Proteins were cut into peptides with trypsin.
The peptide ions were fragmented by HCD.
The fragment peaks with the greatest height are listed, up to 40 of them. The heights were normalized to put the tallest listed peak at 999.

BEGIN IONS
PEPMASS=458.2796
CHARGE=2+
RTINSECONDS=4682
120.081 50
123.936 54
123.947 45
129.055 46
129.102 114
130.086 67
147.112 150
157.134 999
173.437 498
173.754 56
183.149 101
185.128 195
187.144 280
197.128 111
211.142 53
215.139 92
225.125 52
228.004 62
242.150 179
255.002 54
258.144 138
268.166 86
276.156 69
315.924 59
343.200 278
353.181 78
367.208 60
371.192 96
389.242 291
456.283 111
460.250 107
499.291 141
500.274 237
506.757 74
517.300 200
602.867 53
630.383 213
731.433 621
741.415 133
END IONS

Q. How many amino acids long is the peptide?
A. A total of 8 residues.

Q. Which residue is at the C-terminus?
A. Residue: lysine (K).

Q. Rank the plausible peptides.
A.
1) ALTLQLEK (very high, 99%)

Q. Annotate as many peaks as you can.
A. y1-H2O = 129.102, y1-NH3 = 130.086, y1 = 147.112, a2 = 157.134, b2 = 185.128, int(LT-CO) = 187.144, int(LT-H2O) = 197.128, int(LT) = 215.139, int(LQ) = 242.150, y2-H2O = 258.144, b3-H2O = 268.166, y2 = 276.156, int(TLQ) = 343.200, int(QLE-H2O) = 353.181, int(QLE) = 371.192, y3 = 389.242, int(LTLQ) = 456.283, y4-H2O = 499.291, y4-NH3 = 500.274, y4 = 517.300, y5 = 630.383, y6 = 731.433

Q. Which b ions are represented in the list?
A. b2.